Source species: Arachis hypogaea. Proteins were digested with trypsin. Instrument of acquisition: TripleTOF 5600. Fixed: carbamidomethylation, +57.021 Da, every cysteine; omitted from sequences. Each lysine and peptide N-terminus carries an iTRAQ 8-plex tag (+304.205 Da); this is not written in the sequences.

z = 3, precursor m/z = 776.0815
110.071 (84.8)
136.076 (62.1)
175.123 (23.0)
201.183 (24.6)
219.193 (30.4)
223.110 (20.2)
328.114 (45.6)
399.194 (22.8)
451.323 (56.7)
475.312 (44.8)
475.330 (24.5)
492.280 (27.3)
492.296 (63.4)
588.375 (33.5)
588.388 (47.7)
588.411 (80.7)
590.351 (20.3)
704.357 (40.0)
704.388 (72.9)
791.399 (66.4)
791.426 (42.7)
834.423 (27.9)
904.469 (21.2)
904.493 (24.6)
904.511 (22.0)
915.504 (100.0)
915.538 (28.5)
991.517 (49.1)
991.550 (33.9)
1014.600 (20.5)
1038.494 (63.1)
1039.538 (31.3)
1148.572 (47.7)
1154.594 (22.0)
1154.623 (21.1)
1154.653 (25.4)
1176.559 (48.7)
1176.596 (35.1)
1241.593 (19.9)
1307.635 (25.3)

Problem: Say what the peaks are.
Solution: 136.08 (imm(Y)), 328.11 (int(PDD)), 475.31 (b2+), 492.30 (y4+), 588.41 (b3+), 791.40 (y7+), 904.49 (y8+), 915.50 (b6+), 991.52 (y9+), 1154.59 (y10+), 1154.62 (b9-H2O+), 1241.59 (y11+)

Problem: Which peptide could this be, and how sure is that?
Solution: GILPDDVASYSLSPDGLFR - firm

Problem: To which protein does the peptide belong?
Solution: DYW domain-containing protein (Ahy_B03g068807, A0A445AAW1), residues 43 to 61; it is shared, with other genes numbering 1.

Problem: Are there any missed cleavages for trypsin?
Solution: No missed sites.

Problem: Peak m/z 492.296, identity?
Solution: m/z 492.296, ion y4+, the last 4 residues (GLFR), charge 1+.

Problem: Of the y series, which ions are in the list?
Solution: y4, y7, y8, y9, y10 and y11.